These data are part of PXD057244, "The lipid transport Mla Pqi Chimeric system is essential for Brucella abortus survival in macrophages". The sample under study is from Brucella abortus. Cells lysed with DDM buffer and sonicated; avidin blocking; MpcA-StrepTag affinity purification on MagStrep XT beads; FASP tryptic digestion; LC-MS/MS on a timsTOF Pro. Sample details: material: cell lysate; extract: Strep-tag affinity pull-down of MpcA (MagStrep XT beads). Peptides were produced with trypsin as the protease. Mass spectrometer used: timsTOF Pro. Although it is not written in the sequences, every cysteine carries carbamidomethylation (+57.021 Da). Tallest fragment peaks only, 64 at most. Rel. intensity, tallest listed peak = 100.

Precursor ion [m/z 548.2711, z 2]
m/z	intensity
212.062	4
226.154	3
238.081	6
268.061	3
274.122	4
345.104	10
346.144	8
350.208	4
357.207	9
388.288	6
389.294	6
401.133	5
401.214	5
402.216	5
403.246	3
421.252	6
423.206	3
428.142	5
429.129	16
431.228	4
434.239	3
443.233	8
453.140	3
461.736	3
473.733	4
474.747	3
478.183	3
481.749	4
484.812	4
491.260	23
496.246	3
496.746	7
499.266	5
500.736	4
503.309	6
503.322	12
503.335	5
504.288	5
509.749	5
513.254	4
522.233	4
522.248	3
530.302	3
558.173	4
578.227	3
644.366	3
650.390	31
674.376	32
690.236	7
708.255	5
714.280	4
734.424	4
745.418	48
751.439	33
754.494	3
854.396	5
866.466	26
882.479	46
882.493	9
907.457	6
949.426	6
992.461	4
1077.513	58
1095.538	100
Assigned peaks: 388.288 (y3), 503.322 (y4), 650.390 (y5), 751.439 (y6), 866.466 (y7), 345.104 (b3), 708.255 (b6), 949.426 (b8), 481.749 (y8-H2O²⁺), 428.142 (b4-H2O), 429.129 (b4-NH3), 690.236 (b6-H2O), 1095.538 (parent), 504.288 (FDKL internal)
Rank 1: DNDTFDKLK (0.99)
Molecular formula: C47H74N12O18
Share of listed intensity explained: 39%
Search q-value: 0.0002
Source protein: Outer membrane protein beta-barrel domain-containing protein (BruAb1_1464, Q57C42)
Location: 243-251
Taxon: Brucella abortus